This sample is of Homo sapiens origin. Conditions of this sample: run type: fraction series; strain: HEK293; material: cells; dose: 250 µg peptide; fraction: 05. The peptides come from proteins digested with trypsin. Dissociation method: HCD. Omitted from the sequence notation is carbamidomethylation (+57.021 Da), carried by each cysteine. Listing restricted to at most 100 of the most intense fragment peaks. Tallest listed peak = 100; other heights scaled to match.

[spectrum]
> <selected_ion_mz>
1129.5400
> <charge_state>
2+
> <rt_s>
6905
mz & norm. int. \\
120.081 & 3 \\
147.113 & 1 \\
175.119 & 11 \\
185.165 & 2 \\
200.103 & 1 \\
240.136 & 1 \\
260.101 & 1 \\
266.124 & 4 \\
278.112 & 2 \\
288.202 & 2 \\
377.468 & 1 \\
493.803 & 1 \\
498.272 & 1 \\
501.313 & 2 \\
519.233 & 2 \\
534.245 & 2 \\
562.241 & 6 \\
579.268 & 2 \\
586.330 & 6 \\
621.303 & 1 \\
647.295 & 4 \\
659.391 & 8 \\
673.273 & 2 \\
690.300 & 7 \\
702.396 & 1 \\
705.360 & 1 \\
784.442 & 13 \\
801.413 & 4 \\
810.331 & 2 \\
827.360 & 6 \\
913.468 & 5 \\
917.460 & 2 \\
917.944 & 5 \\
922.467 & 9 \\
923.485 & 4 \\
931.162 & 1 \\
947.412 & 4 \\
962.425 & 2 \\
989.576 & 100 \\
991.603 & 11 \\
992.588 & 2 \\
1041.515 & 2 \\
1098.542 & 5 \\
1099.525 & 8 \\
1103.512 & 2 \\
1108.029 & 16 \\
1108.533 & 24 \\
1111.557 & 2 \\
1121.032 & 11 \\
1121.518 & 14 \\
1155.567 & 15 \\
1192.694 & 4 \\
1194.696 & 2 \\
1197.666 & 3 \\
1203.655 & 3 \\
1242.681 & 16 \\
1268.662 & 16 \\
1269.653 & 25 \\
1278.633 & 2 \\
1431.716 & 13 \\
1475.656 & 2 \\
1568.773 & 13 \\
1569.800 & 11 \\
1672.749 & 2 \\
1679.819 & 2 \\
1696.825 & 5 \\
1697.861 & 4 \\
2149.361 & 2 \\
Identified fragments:
- F immonium, 120.081
- y1, 175.119
- b2-H2O, 260.101
- b2, 278.112
- y2, 288.202
- a4, 534.245
- b4, 562.241
- y5, 586.330
- b5-NH3, 673.273
- b5, 690.300
- y7, 784.442
- b6-NH3, 810.331
- b6, 827.360
- y8, 913.468
- y16²⁺, 917.460
- y9, 1041.515
- y10, 1098.542
- b8, 1103.512
- parent-NH3²⁺, 1121.032
- y11, 1155.567
- y12, 1268.662
- y13, 1431.716
- y14, 1568.773
- b14, 1672.749
- y15-NH3, 1679.819
- y15, 1696.825
Best candidate: (+43.01)-SFFHQHYLGGQEPTPSNIR
Confidence: 0.99
Not ruled out: -
Modified residues: carbamylation on the N-terminus | Elemental formula: C101H144N30O30 | Calculated monoisotopic mass: 2257.0665 Da | Error: -0.5 ppm | Intensity explained: 33% | Bonds covered: 14 of 18 | Source protein: Large proline-rich protein BAG6 (BAG6, P46379) | Taxon: Homo sapiens | Order not shown by the fragments: S1-F2, P13-T14, P15-N17